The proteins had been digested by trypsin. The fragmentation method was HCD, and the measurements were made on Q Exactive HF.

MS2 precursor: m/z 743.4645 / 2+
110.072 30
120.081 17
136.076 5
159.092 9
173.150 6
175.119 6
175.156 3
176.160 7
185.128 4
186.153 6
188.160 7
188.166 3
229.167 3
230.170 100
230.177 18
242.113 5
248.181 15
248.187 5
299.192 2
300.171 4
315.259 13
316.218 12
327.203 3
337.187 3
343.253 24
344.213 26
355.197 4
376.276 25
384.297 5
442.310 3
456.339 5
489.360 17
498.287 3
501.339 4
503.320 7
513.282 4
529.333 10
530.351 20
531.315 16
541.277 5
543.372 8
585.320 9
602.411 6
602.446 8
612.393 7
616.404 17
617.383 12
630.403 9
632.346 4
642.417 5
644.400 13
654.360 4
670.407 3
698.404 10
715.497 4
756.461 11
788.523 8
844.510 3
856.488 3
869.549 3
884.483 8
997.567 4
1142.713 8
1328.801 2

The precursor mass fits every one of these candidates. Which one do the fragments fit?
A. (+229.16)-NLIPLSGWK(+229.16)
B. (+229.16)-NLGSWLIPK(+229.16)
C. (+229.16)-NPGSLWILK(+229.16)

Final answer: C, (+229.16)-NPGSLWILK(+229.16). How many b and y ions match? 3 for A, 3 for B and 11 for C.

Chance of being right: 99%
Explained peaks: 159.092 is imm. W; 230.170 is whole tag; 242.113 is internal PGS; 316.218 is a1; 344.213 is b1; 355.197 is internal PGSL; 376.276 is y1; 489.360 is y2; 498.287 is b3; 541.277 is internal PGSLW; 585.320 is b4; 602.446 is y3; 654.360 is internal PGSLWI; 670.407 is a5; 698.404 is b5; 788.523 is y4; 856.488 is a6; 884.483 is b6; 997.567 is b7; 1142.713 is y8